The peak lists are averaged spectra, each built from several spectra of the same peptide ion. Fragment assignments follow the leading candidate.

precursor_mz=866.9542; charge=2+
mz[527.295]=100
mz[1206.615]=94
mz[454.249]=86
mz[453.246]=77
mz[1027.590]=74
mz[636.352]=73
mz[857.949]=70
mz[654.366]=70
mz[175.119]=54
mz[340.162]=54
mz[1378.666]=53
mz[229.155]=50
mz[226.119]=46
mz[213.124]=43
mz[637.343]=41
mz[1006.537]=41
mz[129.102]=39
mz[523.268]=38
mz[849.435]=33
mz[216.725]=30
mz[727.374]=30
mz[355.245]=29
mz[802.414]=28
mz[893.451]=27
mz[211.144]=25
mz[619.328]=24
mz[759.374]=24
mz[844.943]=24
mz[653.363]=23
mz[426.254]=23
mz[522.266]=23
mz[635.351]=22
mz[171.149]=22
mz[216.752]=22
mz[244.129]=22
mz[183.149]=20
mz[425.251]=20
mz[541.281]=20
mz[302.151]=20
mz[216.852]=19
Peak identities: a2 = 171.149, y1 = 175.119, b3 = 355.245, b5 = 527.295, b7 = 727.374, y14-NH3^2 = 759.374, prec-H2O^2 = 857.949, y8 = 893.451, y9 = 1006.537, y11 = 1206.615, y13 = 1378.666
Top candidate: VVRGDAELAQSISMTR
Match probability: 90%
Elemental formula: C71H125N23O25S | Calculated mass: 1731.8938 Da | Matched intensity: 33% | From protein: Biotin carboxylase (accC, P24182) | Protein positions: 171-186 | Residues whose order the peaks leave open: V1-R3, G4-D5, A6-E7, A9-T15

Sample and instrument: Sampled organism(s): Escherichia coli. MS/MS fragmentation: HCD.